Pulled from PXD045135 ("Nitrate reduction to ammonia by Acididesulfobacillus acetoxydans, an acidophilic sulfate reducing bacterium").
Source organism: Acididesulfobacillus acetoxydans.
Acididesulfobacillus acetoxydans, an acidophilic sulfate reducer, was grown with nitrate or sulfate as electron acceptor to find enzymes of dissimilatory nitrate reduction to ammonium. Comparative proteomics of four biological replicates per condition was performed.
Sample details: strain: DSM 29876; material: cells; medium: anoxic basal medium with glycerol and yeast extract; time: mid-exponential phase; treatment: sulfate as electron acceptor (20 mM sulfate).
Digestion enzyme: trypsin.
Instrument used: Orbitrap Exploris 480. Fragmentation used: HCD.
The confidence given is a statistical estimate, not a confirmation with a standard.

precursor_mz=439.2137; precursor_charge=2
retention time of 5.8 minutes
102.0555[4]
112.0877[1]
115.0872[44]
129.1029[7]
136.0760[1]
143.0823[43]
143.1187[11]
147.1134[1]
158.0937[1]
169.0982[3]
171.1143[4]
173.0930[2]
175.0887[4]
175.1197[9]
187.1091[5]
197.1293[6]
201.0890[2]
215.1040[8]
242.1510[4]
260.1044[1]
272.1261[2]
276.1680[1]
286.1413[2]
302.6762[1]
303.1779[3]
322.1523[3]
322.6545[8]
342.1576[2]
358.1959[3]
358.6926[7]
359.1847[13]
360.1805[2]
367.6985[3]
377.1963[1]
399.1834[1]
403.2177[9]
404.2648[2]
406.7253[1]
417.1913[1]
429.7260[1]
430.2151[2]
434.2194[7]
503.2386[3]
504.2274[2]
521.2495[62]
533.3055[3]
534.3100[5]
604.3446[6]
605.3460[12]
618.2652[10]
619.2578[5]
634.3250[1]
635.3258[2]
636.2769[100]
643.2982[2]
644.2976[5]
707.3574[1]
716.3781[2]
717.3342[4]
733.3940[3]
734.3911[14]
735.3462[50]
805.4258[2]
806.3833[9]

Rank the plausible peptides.
AAVDSGW(+15.99)R (high, 90%)

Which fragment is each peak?
Imm-R-NH3 at 112.0877 | a2 at 115.0872 | b2 at 143.0823 | AV-CO internal at 143.1187 | y1-NH3 at 158.0937 | AV internal at 171.1143 | y1 at 175.1197 | VD-CO internal at 187.1091 | VD internal at 215.1040 | b3 at 242.1510 | GW(+15.99) internal at 260.1044 | AVD internal at 286.1413 | y2-H2O at 359.1847 | y2 at 377.1963 | y3-NH3 at 417.1913 | y3 at 434.2194 | y4-H2O at 503.2386 | y4-NH3 at 504.2274 | y4 at 521.2495 | y5-H2O at 618.2652 | y5 at 636.2769 | y6-H2O at 717.3342 | y6 at 735.3462 | y7 at 806.3833

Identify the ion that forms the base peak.
The ion at m/z 636.2769 is y5, corresponding to the last 5 residues (DSGWR), charge 1+.

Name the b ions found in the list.
b2 and b3.

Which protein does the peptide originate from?
Electron transfer flavoprotein subunit alpha (DEACI_0460, A0A8S0WVS4), residues 243 to 250.